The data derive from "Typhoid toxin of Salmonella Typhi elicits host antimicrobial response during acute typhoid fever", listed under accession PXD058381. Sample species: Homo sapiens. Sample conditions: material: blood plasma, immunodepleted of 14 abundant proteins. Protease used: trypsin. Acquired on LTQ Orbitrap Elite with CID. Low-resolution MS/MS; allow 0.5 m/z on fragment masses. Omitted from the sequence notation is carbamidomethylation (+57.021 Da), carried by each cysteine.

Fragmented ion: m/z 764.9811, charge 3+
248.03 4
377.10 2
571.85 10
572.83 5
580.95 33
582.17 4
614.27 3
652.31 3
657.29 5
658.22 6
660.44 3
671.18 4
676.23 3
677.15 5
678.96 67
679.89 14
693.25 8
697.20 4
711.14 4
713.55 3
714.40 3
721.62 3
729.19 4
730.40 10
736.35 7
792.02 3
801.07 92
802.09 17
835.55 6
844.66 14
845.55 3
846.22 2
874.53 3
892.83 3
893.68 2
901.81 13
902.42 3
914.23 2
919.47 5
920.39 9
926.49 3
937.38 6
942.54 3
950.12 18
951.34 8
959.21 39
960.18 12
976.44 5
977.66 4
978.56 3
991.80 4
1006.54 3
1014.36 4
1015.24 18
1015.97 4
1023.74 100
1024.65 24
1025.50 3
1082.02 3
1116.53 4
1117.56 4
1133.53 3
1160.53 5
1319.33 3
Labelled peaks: 697.20 (y5), 926.49 (y8), 1160.53 (y10), 580.95 (y10²⁺), 678.96 (y12²⁺), 801.07 (y14²⁺), 844.66 (y15²⁺), 901.81 (y16²⁺), 959.21 (y17²⁺), 377.10 (b3), 693.25 (b6), 937.38 (b8), 1133.53 (b10), 571.85 (y10-H2O²⁺), 950.12 (y17-H2O²⁺), 676.23 (b6-NH3), 920.39 (b8-NH3), 730.40 (y19-H2O³⁺ or y19-NH3³⁺), 1023.74 (y18²⁺ or b18²⁺)
Top hit: SCES[Formyl]NSPFPVHPGTAECCTK - 65%; alternatively [Formyl]-SCESNSPFPVHPGTAECCTK - 20%
The peaks do not settle the modification site.
Protein's organism: Homo sapiens